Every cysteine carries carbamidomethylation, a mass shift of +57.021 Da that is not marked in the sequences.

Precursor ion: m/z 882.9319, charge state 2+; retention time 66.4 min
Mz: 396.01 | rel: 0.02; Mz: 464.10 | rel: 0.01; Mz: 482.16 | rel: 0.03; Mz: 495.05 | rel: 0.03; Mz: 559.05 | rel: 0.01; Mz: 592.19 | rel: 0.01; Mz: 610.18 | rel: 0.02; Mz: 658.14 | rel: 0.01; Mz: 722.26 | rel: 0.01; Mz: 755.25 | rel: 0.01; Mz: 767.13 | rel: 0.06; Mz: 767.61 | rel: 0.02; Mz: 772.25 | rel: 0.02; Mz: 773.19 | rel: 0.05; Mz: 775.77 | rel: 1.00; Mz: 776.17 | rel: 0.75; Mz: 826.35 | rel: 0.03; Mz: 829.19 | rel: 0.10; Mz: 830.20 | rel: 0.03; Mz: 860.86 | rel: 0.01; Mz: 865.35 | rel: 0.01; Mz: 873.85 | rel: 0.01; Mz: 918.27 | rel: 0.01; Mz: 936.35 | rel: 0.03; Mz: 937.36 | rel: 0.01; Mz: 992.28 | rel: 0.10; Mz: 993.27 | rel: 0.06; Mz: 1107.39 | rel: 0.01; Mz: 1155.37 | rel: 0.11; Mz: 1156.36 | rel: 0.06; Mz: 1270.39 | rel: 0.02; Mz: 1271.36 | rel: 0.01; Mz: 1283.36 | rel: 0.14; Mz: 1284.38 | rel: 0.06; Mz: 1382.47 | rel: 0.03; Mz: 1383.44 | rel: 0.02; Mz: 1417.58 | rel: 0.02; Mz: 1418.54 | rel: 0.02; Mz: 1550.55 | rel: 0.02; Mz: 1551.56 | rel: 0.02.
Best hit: ITPAVQYYGNYFGGSK, secure
Modifications: none | Molecular formula: C83H117N19O24 | Monoisotopic mass: 1763.8519 Da | Mass error: -1.5 ppm | Explained intensity: 65% | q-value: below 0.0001 | Order taken from the database: P3-A4, F12-K16
Peaks accounted for:
464.10  b5-H2O
482.16  b5
495.05  y5
592.19  b6-H2O
610.18  b6
658.14  y6
772.25  y7
773.19  b7
775.77  y14^2
826.35  y15^2
829.19  y8
830.20  y8 isotope
918.27  b8-H2O
936.35  b8
937.36  b8 isotope
992.28  y9
1107.39  b10
1155.37  y10
1156.36  y10 isotope
1283.36  y11
1284.38  y11 isotope
1382.47  y12
1383.44  y12 isotope
1550.55  y14
1551.56  y14 isotope

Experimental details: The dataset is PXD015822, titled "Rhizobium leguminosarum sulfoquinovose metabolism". The material is from Rhizobium cf. leguminosarum. The sample: material: whole cell lysate; treatment: sulfoquinovose. Proteins were digested with trypsin. Measured on LTQ Orbitrap Elite (CID). Fragment tolerance: 0.5 m/z.